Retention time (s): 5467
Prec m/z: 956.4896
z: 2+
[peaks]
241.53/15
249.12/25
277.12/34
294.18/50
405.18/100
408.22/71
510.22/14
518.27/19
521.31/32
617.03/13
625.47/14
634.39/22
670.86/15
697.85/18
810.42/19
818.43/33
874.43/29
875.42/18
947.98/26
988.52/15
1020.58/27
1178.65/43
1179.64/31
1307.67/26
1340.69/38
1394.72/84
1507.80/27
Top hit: FEQLSESAKEELINFK
ID confidence: 0.99
Mods: none | Formula: C86H134N20O29 | Calculated mass: 1910.9626 Da | Bond coverage: 10 of 15 | Protein: Sorting nexin-5 (Snx5, Q9D8U8) | Position in protein: 350-365
Matched peaks: a(2) 249.12, b(2) 277.12, y(2) 294.18, b(3) 405.18, y(3) 408.22, b(4) 518.27, y(4) 521.31, y(5) 634.39, y(14)^2 818.43, b(15)-H2O^2 874.43, parent-NH3^2 947.98, y(8) 1020.58, y(10) 1178.65, y(11) 1307.67, y(12) 1394.72, y(13) 1507.80

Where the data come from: This one is from Mus musculus. Proteins were proteolysed with trypsin. Peptides were fragmented with HCD and the spectra were recorded on Orbitrap Exploris 480.